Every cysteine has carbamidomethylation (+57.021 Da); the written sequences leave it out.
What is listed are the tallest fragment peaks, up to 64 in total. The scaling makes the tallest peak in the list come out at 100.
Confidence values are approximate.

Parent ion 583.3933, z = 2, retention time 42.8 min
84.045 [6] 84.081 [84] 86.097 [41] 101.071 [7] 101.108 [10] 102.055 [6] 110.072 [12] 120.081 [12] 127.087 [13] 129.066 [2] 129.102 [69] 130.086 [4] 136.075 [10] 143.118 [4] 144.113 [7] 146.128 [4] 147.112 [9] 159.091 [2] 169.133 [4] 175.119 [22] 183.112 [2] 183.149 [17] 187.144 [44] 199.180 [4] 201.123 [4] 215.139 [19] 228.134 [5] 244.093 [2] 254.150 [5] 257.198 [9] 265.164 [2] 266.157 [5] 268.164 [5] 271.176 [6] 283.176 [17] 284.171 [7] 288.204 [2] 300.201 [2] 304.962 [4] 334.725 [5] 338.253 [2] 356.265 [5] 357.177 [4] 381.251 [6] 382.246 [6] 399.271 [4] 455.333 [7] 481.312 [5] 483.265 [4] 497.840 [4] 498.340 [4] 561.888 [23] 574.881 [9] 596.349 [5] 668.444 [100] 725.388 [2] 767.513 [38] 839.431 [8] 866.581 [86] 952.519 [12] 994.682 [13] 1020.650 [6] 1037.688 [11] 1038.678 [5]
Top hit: KK[Carbamyl]VVPAVIIR, probability 65%; alternatively K[Carbamyl]KVVPAVIIR, probability 20%
From protein: Large ribosomal subunit protein uL14 (DPMN_058210, A0A9D4C1P8)
Organism: Dreissena polymorpha
Peaks accounted for, taking the likeliest candidate:
m/z 84.081: imm(K-NH3)
m/z 86.097: imm(L/I)
m/z 101.108: a_1
m/z 175.119: y_1
m/z 268.164: int VPA
m/z 271.176: y_2-NH3
m/z 283.176: b_2-NH3
m/z 288.204: y_2
m/z 300.201: b_2
m/z 334.725: y_6^2
m/z 381.251: int PAVI
m/z 382.246: b_3-NH3
m/z 399.271: b_3
m/z 481.312: b_4-NH3
m/z 498.340: b_4
m/z 574.881: precursor-NH3^2
m/z 668.444: y_6
m/z 767.513: y_7
m/z 866.581: y_8
m/z 1020.650: y_9-NH3
m/z 1037.688: y_9

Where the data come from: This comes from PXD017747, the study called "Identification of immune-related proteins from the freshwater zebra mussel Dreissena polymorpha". Species sampled: Dreissena polymorpha. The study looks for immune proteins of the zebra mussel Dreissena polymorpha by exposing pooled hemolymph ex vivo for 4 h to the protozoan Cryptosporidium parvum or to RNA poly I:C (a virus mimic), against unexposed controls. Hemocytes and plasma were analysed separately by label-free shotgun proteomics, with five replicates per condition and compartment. Digestion enzyme: trypsin. The mass spectrometer was Q Exactive HF.